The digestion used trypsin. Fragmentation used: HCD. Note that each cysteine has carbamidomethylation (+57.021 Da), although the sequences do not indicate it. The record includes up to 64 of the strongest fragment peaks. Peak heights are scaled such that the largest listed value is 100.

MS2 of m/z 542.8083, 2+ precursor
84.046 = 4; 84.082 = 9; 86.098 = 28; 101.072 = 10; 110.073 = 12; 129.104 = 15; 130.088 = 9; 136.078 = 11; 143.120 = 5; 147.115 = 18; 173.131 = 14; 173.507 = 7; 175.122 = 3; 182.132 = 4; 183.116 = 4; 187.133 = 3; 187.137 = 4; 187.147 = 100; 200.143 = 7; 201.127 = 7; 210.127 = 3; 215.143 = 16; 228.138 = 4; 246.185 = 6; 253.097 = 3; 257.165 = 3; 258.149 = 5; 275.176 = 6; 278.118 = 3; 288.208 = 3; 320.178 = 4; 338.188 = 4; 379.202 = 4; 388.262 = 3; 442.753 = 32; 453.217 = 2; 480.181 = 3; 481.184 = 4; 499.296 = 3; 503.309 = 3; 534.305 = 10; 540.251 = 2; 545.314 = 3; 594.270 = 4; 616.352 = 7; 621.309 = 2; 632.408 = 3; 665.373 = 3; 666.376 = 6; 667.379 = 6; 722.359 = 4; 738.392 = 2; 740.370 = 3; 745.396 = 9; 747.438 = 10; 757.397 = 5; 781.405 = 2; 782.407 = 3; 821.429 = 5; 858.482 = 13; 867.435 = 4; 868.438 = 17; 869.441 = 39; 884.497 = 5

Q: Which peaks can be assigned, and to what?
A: y1 +K (147.115) | y2 +V (246.185) | y6 (632.408) | y7 +D (747.438) | y8 +H (884.497) | y8++ (442.753) | y9++ +L (499.296) | b2 +SL (201.127) | b3 +H (338.188) | b4 +D (453.217) | b5 +S (540.251) | b7 +LS (740.370) | y1-H2O (129.104) | y1-NH3 (130.088) | b2-H2O (183.116) | b3-H2O (320.178) | b7-H2O (722.359) | b8-H2O (821.429) | a2 (173.131) | imm K-NH3 (84.082) | imm L/I (86.098) | imm H (110.073)

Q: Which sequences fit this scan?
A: SLHDSLSVVK
Estimated probability: 99%
Competing matches: none

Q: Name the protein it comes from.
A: T-complex protein 1 subunit alpha (TCP1, P12612), residues 401 to 410.